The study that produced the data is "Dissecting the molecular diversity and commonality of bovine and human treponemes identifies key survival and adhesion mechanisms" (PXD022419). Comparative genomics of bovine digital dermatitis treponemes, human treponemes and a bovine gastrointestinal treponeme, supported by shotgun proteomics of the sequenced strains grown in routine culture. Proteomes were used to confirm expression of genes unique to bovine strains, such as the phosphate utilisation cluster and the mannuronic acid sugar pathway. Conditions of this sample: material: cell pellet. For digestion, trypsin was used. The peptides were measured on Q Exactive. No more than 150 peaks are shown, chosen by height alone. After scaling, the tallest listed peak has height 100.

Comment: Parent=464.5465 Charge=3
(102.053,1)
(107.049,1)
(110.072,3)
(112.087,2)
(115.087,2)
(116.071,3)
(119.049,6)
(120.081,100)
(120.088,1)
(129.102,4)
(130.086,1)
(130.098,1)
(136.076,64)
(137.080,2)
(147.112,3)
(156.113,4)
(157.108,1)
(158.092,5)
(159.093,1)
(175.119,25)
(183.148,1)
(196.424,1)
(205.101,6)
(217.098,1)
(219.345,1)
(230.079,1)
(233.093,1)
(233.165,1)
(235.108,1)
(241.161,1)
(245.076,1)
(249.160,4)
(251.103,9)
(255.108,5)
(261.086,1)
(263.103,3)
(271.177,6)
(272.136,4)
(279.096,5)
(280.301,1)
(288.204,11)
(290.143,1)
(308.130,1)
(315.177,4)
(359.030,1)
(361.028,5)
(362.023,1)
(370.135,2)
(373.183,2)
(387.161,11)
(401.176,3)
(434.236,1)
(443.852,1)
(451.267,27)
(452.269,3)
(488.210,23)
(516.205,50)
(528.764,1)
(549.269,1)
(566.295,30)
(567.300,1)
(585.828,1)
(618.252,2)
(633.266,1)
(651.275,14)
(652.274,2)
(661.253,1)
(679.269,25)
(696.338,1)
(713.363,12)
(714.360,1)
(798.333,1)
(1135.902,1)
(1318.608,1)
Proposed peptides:
#1 DRDEYFDYLR	0.99
Theoretical neutral mass: 1390.6153 Da | Mass error: +1.7 ppm | Matched intensity: 87% | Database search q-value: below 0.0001 | Source protein: Phospholipid-binding domain protein (FUT82_12620, A0A0B7GWB4) | Measured neutral mass: 1390.618 Da | Order not fixed by the main ion series: D1-R2
Assigned peaks: 120.08 immonium F, 136.08 immonium Y, 516.21 b(4), 566.30 y(4), 451.27 y(3), 679.27 b(5), 175.12 y(1), 488.21 a(4), 651.28 a(5), 713.36 y(5), 387.16 b(3), 288.20 y(2), 251.10 internal DY-CO, 271.18 y(2)-NH3, 255.11 b(2)-NH3, 158.09 y(1)-NH3, 279.10 internal DY, 272.14 b(2), 401.18 internal RDE, 452.27 y(3) 13C, 263.10 internal FD, 370.14 b(3)-NH3, 112.09 immonium R-NH3, 652.27 a(5) 13C, 137.08 immonium Y 13C, 235.11 internal FD-CO, 714.36 y(5) 13C, 696.34 y(5)-NH3, 549.27 y(4)-NH3, 434.24 y(3)-NH3, 661.25 b(5)-H2O, 245.08 internal DE, 157.11 y(1)-H2O, 567.30 y(4) 13C